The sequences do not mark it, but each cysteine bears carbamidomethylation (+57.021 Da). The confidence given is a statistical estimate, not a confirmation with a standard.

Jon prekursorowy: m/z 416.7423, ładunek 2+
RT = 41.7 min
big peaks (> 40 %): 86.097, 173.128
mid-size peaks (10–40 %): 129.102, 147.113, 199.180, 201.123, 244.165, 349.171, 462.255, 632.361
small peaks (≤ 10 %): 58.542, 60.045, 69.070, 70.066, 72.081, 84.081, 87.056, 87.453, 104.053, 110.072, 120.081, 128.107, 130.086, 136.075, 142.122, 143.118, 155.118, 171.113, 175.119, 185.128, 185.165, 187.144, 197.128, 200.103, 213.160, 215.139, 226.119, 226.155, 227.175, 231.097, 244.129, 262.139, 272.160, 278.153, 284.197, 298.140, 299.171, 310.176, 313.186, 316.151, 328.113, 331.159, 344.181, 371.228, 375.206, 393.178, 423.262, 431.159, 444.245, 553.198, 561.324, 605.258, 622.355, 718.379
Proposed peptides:
- SLAVLSDK - 99%
Modifications: none | Chemical formula: C36H65N9O13 | Precursor error: -0.2 ppm | Share of listed intensity explained: 79% | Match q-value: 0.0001 | Measured neutral mass: 831.470 Da | Stretches of unproven order: S1-L2
Assignments: 60.045 a(1) | 72.081 Imm-V | 84.081 Imm-K-NH3 | 86.097 Imm-L/I | 129.102 y(1)-H2O | 130.086 y(1)-NH3 | 143.118 int(AV-CO) | 147.113 y(1) | 171.113 int(AV) | 173.128 a(2) | 185.128 int(LA) | 185.165 int(VL-CO) | 201.123 b(2) | 213.160 int(VL) | 244.129 y(2)-H2O | 244.165 a(3) | 262.139 y(2) | 272.160 b(3) | 284.197 int(LAV) | 298.140 int(LSD-H2O) | 316.151 int(LSD) | 331.159 y(3)-H2O | 349.171 y(3) | 371.228 b(4) | 444.245 y(4)-H2O | 462.255 y(4) | 561.324 y(5) | 632.361 y(6)

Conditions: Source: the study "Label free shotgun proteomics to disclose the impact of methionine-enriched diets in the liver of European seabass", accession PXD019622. Material from Dicentrarchus labrax was analysed. Experimental condition: material: liver; time: 85 days of feeding. The digesting enzyme was trypsin. Note that the instrument was Q Exactive.